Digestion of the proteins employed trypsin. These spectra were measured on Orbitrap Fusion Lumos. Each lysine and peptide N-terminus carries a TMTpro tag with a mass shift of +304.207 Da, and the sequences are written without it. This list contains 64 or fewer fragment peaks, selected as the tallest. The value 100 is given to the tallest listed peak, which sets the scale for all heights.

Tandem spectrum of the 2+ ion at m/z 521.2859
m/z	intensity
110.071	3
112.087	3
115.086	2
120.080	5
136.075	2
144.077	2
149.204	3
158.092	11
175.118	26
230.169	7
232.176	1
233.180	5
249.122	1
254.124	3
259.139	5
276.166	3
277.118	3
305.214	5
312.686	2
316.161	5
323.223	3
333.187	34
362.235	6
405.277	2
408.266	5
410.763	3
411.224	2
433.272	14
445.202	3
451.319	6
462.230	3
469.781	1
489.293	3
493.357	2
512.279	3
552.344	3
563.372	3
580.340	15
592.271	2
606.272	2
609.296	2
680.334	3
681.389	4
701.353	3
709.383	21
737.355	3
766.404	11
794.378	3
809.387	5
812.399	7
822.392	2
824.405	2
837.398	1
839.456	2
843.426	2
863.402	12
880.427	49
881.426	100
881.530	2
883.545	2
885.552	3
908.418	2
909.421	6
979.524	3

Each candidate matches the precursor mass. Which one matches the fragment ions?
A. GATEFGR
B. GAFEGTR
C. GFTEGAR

Answer B: GAFEGTR. Matched fragment ions of the b and y series: 5 for A, 11 for B and 3 for C.

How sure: 99%
Fragment ions: Imm-R-NH3 (112.087), Imm-F (120.080), y1-NH3 (158.092), y1 (175.118), y2-NH3 (259.139), y2 (276.166), intact tag (305.214), y3-NH3 (316.161), y3 (333.187), b1 (362.235), a2 (405.277), b2 (433.272), y4-NH3 (445.202), y4 (462.230), precursor-H2O 2+ (512.279), a3 (552.344), b3 (580.340), y5-NH3 (592.271), y5 (609.296), y6 (680.334), a4 (681.389), b4 (709.383), b5 (766.404)